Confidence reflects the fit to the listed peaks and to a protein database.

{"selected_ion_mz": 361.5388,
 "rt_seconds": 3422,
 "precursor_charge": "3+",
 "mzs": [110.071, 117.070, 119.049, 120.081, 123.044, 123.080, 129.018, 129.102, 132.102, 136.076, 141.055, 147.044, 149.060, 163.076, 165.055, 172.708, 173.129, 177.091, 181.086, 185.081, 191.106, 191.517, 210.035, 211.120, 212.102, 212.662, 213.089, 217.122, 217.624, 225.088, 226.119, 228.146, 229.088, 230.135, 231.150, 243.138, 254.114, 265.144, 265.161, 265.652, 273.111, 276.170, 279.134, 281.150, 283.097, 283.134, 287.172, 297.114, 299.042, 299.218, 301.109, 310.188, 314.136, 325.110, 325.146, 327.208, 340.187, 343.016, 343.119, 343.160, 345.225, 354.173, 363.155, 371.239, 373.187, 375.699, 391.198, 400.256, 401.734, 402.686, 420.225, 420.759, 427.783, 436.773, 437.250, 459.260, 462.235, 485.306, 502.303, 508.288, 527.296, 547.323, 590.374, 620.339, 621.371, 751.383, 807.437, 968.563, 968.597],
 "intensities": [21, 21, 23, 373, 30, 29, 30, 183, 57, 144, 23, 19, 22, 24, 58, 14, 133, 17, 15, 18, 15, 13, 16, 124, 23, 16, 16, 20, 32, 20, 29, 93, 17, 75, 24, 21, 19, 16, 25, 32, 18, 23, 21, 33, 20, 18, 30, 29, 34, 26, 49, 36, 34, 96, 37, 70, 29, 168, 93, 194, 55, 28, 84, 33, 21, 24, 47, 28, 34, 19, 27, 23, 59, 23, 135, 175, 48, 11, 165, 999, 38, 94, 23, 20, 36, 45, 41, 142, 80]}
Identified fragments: [(281.15, "y(2)"), (437.25, "y(3)"), (508.29, "y(4)"), (621.37, "y(5)"), (807.44, "y(7)"), (276.17, "b(2)"), (391.20, "b(3)"), (462.24, "b(4)"), (401.73, "b(7)++"), (420.23, "y(3)-NH3"), (459.26, "y(8)-H2O++"), (373.19, "b(3)-H2O"), (120.08, "immonium F"), (136.08, "immonium Y")]
Rank 1: FKDALARVY (prob. 99%)
Chemical formula: C51H79N13O13
Explained intensity: 39%
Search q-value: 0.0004
Source protein: Ribonuclease T2 (RNASET2, O00584)
Position in protein: 168-176
Taxon: Homo sapiens
Measured neutral mass: 1081.595 Da

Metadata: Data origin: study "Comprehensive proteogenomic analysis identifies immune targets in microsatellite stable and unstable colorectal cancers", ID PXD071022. Organism of origin: Homo sapiens. Conditions of this sample: material: primary tumor tissue (colon); clinical group: colorectal adenocarcinoma; extract: HLA class I peptides (W6/32 immunoprecipitation). These are peptides measured without any protease digest. Measurements were performed with Orbitrap Ascend as the instrument.